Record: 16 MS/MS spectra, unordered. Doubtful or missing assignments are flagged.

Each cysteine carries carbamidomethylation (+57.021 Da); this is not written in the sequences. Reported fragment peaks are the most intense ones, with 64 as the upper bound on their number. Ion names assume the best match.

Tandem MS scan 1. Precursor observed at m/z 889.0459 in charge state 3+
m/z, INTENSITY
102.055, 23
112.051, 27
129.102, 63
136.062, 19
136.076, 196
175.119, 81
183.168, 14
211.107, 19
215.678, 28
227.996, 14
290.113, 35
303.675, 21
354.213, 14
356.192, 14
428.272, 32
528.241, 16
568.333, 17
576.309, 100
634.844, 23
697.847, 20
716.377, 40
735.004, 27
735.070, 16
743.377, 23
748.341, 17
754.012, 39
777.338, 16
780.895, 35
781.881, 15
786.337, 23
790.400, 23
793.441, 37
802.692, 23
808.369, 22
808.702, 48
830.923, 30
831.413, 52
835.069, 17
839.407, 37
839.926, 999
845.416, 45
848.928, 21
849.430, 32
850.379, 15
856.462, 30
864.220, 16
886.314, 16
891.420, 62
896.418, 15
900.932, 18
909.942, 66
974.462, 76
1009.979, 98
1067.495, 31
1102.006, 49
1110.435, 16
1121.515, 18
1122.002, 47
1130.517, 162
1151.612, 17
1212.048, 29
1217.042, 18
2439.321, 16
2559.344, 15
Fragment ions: {"136.08": "immonium Y", "1130.52": "y19-H3PO4^2", "1009.98": "y16^2", "175.12": "y1", "974.46": "y15^2", "909.94": "y14^2", "1102.01": "y18-H3PO4^2", "845.42": "y13^2", "716.38": "y11^2", "290.11": "b3-H2O", "780.90": "y12^2", "1067.50": "y17^2", "856.46": "y7", "1212.05": "y20-H3PO4^2", "634.84": "y10^2", "743.38": "y6", "102.06": "immonium E", "900.93": "y14-H2O^2"}
Top hit: GSYGS(ph)DAEEEEYRQQLSEHSKR
Probability: 0.99

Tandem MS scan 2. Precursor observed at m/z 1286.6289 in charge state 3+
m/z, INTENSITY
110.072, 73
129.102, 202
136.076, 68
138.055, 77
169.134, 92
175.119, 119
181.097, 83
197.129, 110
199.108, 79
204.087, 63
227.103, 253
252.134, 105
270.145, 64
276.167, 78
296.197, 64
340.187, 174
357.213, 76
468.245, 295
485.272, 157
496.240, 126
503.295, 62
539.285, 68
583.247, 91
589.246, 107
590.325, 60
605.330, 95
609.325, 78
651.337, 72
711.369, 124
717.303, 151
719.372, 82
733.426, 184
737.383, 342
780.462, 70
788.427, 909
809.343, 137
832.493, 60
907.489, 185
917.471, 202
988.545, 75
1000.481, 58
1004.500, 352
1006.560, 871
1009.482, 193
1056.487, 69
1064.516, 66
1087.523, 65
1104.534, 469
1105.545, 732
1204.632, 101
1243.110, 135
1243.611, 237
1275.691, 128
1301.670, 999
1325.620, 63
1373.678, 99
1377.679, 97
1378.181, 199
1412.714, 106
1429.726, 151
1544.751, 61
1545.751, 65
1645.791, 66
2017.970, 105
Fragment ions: {"1301.67": "y12", "788.43": "y7", "1006.56": "b10-H3PO4", "1105.55": "y10", "1104.53": "b10", "1004.50": "y9", "468.25": "internal PELQ", "227.10": "internal PE", "1243.61": "y23^2 iso1", "917.47": "y8", "1378.18": "y26^2 iso1", "1009.48": "y19^2", "907.49": "b9-H3PO4", "340.19": "internal PEL", "485.27": "b5-H3PO4", "1429.73": "y13", "809.34": "b7", "1243.11": "y23^2", "1275.69": "b13-H3PO4", "496.24": "internal PTAPE", "711.37": "b7-H3PO4", "175.12": "y1", "197.13": "internal PV", "589.25": "internal PSTSTD", "1412.71": "y13-NH3", "2017.97": "y19", "252.13": "internal PTA-H2O", "1204.63": "y11", "1373.68": "b13", "1377.68": "y26^2", "169.13": "internal PV-CO", "583.25": "b5", "181.10": "internal PT-H2O", "199.11": "internal PT", "609.33": "internal PTAPEL", "276.17": "y2", "651.34": "y12^2", "1064.52": "y20-H2O^2", "1645.79": "y15", "1545.75": "y14 iso1", "270.15": "internal PTA", "296.20": "internal PVV", "503.30": "y4", "1544.75": "y14", "590.33": "y5", "1000.48": "y19-H2O^2"}
Top hit: SSVKT(ph)PEPVVPTAPELQPSTSTDQPVTSEPTSQVTR
Probability: 0.55
Not ruled out: SS(ph)VKTPEPVVPTAPELQPSTSTDQPVTSEPTSQVTR, 0.30; S(ph)SVKTPEPVVPTAPELQPSTSTDQPVTSEPTSQVTR, 0.15
The doubt is over which residue is modified.

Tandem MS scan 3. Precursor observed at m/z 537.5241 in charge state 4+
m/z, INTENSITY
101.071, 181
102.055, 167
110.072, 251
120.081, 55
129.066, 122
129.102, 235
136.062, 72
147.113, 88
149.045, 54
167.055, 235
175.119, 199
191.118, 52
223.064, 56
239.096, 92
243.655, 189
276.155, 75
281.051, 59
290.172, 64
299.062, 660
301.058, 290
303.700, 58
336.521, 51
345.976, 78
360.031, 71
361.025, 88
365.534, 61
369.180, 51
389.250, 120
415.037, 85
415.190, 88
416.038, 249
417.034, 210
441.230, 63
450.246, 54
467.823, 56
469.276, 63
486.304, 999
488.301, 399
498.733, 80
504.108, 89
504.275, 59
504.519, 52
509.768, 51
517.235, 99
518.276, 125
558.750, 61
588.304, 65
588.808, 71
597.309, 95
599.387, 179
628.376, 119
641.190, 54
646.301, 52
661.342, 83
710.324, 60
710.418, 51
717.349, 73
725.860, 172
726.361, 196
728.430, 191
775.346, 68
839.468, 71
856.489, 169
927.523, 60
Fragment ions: {"486.30": "y4", "110.07": "immonium H", "175.12": "y1", "726.36": "b14-H3PO4^2 iso1", "728.43": "y6", "243.66": "y4^2", "101.07": "immonium Q", "599.39": "y5", "725.86": "b14-H3PO4^2", "856.49": "y7", "102.06": "immonium E", "518.28": "b10-H3PO4^2", "389.25": "y3", "597.31": "b12-H3PO4^2", "661.34": "b13-H3PO4^2", "498.73": "b9^2", "839.47": "y7-NH3", "441.23": "internal ELPT", "469.28": "y4-NH3", "558.75": "b10-NH3^2", "927.52": "y8", "710.32": "b13^2", "646.30": "b12^2", "710.42": "y6-H2O"}
Top hit: KRKNSTGS(ph)GHSAQELPTIR
Probability: 0.45
Not ruled out: KRKNST(ph)GSGHSAQELPTIR, 0.25; KRKNS(ph)TGSGHSAQELPTIR, 0.25
The doubt is over which residue is modified.

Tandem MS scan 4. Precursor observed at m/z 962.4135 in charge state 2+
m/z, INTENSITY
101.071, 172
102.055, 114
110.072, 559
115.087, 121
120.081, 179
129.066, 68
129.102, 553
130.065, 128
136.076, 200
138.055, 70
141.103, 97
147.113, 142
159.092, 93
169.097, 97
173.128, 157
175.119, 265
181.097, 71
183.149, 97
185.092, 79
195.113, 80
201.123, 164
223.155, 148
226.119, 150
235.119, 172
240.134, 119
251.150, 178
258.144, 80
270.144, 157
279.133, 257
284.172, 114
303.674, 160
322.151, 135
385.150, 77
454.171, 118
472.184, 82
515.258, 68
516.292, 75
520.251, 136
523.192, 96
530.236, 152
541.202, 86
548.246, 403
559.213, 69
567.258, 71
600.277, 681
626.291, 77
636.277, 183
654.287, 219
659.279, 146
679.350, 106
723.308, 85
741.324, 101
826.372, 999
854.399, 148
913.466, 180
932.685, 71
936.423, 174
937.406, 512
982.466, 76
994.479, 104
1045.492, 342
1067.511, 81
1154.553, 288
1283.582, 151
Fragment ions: {"826.37": "y7", "600.28": "y5", "110.07": "immonium H", "937.41": "y8-NH3", "548.25": "internal PEPSH", "1154.55": "y10", "279.13": "y2", "136.08": "immonium Y", "936.42": "y8-H2O", "101.07": "immonium Q", "201.12": "b2", "270.14": "b3-H3PO4", "173.13": "a2", "1283.58": "y11", "322.15": "internal PSH", "102.06": "immonium E", "159.09": "immonium W", "1067.51": "y9"}
Top hit: LSS(ph)SWESLQPEPSHPY
Probability: 0.65
Not ruled out: LSSS(ph)WESLQPEPSHPY, 0.30
The doubt is over which residue is modified.

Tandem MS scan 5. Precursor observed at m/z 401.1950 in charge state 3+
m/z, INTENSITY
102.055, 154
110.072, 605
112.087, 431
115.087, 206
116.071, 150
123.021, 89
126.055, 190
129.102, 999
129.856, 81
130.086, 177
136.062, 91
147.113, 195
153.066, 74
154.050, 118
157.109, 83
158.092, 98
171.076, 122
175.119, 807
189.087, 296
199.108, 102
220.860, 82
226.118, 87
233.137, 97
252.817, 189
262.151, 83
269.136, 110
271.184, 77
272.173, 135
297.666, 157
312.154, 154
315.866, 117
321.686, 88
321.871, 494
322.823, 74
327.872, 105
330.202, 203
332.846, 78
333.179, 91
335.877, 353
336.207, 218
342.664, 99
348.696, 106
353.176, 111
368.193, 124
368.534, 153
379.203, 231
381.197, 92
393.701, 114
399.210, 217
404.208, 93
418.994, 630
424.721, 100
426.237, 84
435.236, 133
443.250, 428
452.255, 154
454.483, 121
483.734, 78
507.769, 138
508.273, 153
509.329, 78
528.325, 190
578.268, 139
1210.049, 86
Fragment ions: no assignments
Top hit: no peptide assigned

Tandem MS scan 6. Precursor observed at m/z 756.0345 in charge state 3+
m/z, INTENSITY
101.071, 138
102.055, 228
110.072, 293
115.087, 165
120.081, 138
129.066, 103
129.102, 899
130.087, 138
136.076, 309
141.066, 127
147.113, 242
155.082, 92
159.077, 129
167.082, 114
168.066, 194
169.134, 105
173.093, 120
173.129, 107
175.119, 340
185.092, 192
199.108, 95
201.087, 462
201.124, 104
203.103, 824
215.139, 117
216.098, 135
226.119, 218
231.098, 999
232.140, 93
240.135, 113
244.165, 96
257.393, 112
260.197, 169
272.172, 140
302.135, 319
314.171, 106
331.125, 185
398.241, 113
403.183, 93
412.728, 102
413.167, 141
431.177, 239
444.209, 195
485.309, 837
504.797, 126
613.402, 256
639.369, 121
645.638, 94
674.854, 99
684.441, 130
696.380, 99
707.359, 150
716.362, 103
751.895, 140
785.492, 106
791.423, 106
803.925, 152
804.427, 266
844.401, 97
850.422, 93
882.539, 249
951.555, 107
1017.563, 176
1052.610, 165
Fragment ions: {"231.10": "b2", "129.10": "y1-H2O", "485.31": "y4", "203.10": "a2", "302.14": "b3", "613.40": "y5", "882.54": "y8", "147.11": "y1", "431.18": "b4", "102.06": "immonium E", "444.21": "internal LSQD", "331.13": "internal SQD", "260.20": "y2", "1052.61": "y10-H3PO4", "413.17": "b4-H2O", "101.07": "immonium Q", "130.09": "y1-NH3", "684.44": "y6", "398.24": "internal PTAK", "951.56": "y9-H3PO4", "314.17": "internal AEL", "785.49": "y7", "403.18": "a4"}
Top hit: TEAELSQDLETS(ph)PTAKPQIK
Probability: 0.95
Not ruled out: TEAELSQDLET(ph)SPTAKPQIK, 0.05
The doubt is over which residue is modified.

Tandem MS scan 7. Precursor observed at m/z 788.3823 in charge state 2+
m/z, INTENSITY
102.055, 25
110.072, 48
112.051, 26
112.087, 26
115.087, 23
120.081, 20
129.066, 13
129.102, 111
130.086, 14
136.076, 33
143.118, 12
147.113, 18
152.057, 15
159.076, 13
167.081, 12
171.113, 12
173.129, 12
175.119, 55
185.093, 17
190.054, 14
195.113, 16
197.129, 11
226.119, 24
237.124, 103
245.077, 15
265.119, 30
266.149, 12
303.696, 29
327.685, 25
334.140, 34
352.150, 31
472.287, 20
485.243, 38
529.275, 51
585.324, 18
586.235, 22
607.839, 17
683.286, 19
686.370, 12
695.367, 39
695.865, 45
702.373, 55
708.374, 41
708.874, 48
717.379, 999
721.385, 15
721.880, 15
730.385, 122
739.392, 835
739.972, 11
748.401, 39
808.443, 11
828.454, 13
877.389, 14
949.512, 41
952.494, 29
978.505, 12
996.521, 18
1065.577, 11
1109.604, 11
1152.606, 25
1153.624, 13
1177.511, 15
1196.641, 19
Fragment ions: no assignments
Top hit: unassigned

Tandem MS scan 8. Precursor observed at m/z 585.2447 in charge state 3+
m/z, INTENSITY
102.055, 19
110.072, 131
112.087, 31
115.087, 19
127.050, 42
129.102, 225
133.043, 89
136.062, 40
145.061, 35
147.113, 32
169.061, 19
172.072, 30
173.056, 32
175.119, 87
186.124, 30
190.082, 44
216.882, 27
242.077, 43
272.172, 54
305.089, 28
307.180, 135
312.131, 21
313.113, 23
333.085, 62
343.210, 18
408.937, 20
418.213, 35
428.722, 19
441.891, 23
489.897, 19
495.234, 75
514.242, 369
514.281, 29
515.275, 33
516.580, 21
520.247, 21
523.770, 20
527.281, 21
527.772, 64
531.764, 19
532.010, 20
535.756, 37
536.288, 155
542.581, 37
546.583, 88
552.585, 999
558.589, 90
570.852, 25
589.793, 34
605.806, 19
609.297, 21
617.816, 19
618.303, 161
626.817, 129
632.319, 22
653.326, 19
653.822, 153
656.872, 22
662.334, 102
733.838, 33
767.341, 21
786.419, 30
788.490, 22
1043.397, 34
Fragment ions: no assignments
Top hit: unknown

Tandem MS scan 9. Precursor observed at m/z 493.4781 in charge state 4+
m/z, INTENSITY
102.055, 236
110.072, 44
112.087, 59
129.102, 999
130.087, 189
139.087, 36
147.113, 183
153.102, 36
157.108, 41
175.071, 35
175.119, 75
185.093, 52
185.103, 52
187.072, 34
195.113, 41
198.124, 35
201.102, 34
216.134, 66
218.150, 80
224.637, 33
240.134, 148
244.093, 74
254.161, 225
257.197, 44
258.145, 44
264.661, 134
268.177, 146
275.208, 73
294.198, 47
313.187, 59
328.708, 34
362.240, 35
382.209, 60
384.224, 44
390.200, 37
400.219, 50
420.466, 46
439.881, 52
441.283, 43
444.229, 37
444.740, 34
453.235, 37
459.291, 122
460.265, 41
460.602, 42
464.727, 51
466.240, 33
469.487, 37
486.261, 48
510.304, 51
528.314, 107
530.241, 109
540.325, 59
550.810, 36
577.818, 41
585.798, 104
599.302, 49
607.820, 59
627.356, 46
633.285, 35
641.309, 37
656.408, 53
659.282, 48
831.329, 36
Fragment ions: no assignments
Top hit: not identified

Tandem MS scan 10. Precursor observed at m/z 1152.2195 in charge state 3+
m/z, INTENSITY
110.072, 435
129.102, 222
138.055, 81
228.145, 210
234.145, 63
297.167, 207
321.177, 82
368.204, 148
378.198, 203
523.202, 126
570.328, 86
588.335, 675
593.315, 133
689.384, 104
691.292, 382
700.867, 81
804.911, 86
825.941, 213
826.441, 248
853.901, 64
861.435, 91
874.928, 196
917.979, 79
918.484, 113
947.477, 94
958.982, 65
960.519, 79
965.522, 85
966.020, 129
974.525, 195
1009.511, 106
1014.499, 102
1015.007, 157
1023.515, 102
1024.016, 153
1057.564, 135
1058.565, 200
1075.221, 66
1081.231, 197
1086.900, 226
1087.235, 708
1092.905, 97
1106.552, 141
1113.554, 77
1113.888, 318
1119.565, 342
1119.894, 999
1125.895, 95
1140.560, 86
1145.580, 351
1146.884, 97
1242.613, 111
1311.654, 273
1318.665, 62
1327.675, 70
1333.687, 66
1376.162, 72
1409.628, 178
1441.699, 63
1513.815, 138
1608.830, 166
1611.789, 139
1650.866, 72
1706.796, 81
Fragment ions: {"1119.89": "precursor-H3PO4^3 iso1", "588.34": "y6", "110.07": "immonium H", "691.29": "b7", "1145.58": "y12", "1119.57": "precursor-H3PO4^3", "1311.65": "y14-H3PO4", "826.44": "b18-H3PO4^2 iso1", "129.10": "y1-H2O", "825.94": "b18-H3PO4^2", "228.15": "b2", "297.17": "b3-H3PO4", "378.20": "y4", "874.93": "b18^2", "974.53": "b21-H3PO4^2", "1409.63": "y14", "1608.83": "y17-H3PO4", "1015.01": "b21-NH3^2", "1024.02": "b21^2 iso1", "368.20": "b4-H3PO4", "1106.55": "b23-H3PO4^2", "1611.79": "b17", "1513.82": "b17-H3PO4", "593.32": "b7-H3PO4", "523.20": "b5", "918.48": "b20-H3PO4^2 iso1", "689.38": "y7", "1014.50": "b21-H2O^2", "1023.52": "b21^2", "947.48": "y10", "804.91": "y17-H3PO4^2", "1140.56": "b12", "570.33": "y6-H2O", "321.18": "y3", "1706.80": "y17", "700.87": "b16-H3PO4^2", "917.98": "b20-H3PO4^2", "1650.87": "b18-H3PO4", "1333.69": "y28-H3PO4^2", "853.90": "y17^2", "234.15": "y2"}
Top hit: RAS(ph)AGPAPGPVVTAEGLHPSLPS(ph)PTGNSTPLGSSK
Probability: 0.99

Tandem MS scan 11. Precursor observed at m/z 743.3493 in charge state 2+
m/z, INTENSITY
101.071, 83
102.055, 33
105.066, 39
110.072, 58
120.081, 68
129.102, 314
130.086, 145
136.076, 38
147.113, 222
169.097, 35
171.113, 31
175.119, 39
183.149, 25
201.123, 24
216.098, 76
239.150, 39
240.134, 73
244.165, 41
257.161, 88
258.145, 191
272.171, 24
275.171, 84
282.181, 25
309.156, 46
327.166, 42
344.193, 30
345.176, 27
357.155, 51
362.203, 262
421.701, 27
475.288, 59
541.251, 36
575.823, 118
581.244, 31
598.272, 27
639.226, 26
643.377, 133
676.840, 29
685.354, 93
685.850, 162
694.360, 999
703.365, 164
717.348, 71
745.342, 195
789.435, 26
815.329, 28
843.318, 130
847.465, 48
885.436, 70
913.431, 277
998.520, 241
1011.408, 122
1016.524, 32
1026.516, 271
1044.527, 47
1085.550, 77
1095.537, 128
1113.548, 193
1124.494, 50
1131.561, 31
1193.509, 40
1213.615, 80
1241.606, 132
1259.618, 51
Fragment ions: no assignments
Top hit: unidentified

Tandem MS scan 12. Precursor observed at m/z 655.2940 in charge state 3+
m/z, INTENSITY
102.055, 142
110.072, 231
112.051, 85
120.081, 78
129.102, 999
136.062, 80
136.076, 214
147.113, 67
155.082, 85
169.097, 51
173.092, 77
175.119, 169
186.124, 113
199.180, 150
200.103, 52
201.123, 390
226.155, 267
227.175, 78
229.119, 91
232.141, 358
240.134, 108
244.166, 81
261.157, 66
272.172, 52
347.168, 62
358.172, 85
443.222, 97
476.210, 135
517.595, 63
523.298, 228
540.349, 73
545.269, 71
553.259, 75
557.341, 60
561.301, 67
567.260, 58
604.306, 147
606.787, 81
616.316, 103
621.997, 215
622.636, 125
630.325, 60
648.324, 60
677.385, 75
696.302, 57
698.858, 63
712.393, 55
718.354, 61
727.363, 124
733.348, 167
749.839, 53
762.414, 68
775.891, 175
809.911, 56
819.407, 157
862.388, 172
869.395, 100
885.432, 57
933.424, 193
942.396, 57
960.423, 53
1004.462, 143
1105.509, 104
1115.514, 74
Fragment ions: {"232.14": "y2", "136.08": "immonium Y", "933.42": "y8", "862.39": "y7", "175.12": "y1", "733.35": "y6", "604.31": "y5", "1004.46": "y9", "102.06": "immonium E", "476.21": "y4", "622.64": "precursor-H3PO4^3", "186.12": "b2", "1105.51": "y10", "869.40": "y16-H3PO4^2", "358.17": "y6-H2O^2", "553.26": "y10^2", "347.17": "y3", "567.26": "b5", "696.30": "b6", "942.40": "b8-H2O", "749.84": "y13^2", "169.10": "b2-NH3"}
Top hit: KGS(ph)ITEYTAAEEKEDGR
Probability: 0.95

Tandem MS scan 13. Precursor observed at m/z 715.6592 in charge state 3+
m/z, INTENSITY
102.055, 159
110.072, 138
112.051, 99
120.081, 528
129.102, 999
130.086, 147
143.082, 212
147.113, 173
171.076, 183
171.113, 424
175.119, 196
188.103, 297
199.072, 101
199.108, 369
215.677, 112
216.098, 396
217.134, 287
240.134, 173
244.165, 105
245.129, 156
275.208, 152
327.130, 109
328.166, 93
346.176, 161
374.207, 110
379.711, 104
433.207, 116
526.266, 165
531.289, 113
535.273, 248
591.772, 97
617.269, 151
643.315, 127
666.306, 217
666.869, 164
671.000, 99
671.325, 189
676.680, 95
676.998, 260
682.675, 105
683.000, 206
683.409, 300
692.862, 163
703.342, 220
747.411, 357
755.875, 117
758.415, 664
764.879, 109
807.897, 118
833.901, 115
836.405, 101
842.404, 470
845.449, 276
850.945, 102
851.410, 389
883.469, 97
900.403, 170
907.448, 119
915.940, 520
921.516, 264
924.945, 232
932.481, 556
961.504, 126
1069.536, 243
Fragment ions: no assignments
Top hit: unknown

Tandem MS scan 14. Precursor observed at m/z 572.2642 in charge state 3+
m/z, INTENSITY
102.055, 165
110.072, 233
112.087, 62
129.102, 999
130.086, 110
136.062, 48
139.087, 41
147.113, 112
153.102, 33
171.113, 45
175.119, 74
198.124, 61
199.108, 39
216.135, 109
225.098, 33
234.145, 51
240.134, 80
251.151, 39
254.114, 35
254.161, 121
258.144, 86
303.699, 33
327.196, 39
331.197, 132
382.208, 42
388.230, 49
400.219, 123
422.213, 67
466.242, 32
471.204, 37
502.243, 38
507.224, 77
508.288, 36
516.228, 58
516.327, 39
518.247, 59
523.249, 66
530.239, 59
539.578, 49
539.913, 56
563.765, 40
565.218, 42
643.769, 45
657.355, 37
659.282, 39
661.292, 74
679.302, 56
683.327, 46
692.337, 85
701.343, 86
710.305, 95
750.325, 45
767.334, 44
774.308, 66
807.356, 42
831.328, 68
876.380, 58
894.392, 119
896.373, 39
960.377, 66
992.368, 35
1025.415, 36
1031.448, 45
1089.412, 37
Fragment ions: no assignments
Top hit: none found

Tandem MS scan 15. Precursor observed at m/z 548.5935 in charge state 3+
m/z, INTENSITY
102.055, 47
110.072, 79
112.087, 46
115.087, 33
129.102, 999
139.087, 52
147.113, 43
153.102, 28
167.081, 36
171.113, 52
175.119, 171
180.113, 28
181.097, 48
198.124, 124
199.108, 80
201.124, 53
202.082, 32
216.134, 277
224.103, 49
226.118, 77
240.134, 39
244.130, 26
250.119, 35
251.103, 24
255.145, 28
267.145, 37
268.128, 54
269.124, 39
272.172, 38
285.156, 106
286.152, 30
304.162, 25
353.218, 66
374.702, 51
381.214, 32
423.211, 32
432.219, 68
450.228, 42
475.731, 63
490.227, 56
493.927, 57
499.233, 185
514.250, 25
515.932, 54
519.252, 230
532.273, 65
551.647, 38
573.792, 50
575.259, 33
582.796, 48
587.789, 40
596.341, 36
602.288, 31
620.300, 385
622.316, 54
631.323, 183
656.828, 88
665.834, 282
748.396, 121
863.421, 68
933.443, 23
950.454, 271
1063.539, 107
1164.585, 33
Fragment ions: {"620.30": "y5", "665.83": "y12-H3PO4^2", "216.13": "b2", "950.45": "y8", "519.25": "y4", "631.32": "y11^2", "175.12": "y1", "198.12": "b2-H2O", "748.40": "y6", "1063.54": "y9", "285.16": "b3-H3PO4", "199.11": "b2-NH3", "863.42": "y7", "432.22": "y3", "532.27": "y9^2", "475.73": "y8^2", "622.32": "y11-H2O^2", "515.93": "precursor-H3PO4^3", "201.12": "internal IS", "374.70": "y6^2", "573.79": "y10-H2O^2", "582.80": "y10^2", "102.06": "immonium E", "112.09": "immonium R-NH3", "596.34": "b6-H3PO4", "1164.59": "y10", "423.21": "y7-H2O^2", "602.29": "y5-H2O", "286.15": "y2-H2O", "244.13": "internal DK", "514.25": "internal PTISD", "304.16": "y2"}
Top hit: SKS(ph)PTISDKTSQER
Probability: 0.98

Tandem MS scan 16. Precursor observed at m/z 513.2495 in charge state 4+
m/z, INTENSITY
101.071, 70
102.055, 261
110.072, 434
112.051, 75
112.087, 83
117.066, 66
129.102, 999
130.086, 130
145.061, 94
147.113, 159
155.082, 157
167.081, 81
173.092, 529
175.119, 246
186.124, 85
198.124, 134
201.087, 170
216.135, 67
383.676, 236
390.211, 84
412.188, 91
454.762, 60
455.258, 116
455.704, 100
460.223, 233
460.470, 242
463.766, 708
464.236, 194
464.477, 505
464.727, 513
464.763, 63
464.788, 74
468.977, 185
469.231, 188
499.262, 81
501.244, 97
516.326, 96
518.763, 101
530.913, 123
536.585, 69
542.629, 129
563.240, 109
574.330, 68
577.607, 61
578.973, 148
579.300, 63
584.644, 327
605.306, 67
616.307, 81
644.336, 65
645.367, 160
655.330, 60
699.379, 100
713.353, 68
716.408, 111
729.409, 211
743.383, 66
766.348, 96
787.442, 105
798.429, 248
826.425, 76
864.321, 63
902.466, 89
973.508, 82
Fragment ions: {"129.10": "y1-H2O", "173.09": "a2", "102.06": "immonium E", "201.09": "b2", "645.37": "y6", "147.11": "y1", "130.09": "y1-NH3", "542.63": "y16^3", "716.41": "y7", "787.44": "y8", "699.38": "y7-NH3", "902.47": "y9", "973.51": "y10", "101.07": "immonium Q", "574.33": "y5"}
Top hit: AEGS(ph)PNQGKKADAAANQGKK
Probability: 0.99

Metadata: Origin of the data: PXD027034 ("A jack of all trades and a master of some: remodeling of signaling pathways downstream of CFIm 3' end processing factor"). The sample was prepared from Homo sapiens. Spectra from Q Exactive HF.